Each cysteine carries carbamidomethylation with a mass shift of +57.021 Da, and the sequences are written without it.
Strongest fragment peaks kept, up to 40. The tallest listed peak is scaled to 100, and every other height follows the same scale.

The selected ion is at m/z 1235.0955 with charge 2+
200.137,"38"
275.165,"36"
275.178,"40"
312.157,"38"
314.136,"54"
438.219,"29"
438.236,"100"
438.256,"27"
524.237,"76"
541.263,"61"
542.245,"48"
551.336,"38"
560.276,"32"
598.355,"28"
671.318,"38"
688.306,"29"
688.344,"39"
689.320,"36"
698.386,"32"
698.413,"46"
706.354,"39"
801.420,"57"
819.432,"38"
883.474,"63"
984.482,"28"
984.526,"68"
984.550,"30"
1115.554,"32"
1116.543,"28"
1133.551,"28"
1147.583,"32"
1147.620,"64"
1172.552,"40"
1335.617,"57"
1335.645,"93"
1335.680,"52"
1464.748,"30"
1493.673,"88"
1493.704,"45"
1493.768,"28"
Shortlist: {"(pyro)-QTTETFIANEGM(ox)YTGQFIYAGK": 0.80, "something else": 0.20}
Peak annotations: 438.236 (y4) | 984.526 (y9) | 883.474 (y8) | 314.136 (b3) | 698.386 (y6) | 1147.583 (y10)

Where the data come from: Enzyme: trypsin.